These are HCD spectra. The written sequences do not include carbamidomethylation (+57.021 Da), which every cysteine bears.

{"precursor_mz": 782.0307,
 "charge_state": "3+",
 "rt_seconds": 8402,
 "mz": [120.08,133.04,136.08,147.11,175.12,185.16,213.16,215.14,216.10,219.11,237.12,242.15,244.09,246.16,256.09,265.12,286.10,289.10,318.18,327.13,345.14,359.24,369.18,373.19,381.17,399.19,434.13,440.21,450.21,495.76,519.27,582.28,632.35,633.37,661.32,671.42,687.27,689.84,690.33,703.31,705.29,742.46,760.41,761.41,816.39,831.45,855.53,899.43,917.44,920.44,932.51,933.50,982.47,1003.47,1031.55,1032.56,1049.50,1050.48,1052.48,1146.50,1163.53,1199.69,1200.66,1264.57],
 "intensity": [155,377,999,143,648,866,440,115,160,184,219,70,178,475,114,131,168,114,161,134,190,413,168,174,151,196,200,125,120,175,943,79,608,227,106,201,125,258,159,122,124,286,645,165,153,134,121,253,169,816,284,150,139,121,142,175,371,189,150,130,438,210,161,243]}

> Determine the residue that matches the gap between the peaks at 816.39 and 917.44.
A residue mass of 101.05, that of threonine (T), matches the observed gap of 101.05.

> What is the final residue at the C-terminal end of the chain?
Arginine (R)

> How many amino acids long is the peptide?
A total of 20 residues.

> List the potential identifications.
LVCGTDGLTYTNECQLCLAR
Confidence in the match: 99%
Alternatives: none found

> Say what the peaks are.
136.08  imm Y
519.27  y_4
185.16  a_2
920.44  y_7
175.12  y_1
760.41  y_6
632.35  y_5
246.16  y_2
213.16  b_2
1163.53  y_9
359.24  y_3
133.04  imm C(cam)
899.43  b_9-H2O
1264.57  y_10
237.12  TY-CO internal
434.13  CGTD internal
345.14  TNE internal
244.09  NE internal
373.19  b_3
917.44  b_9
216.10  TN internal
816.39  b_8
327.13  TNE-H2O internal
265.12  TY internal
1146.50  y_9-NH3
703.31  b_7
215.14  LT internal
289.10  CQ internal
242.15  QL internal

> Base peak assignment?
The ion imm Y accounts for m/z 136.08: the immonium ion of tyrosine.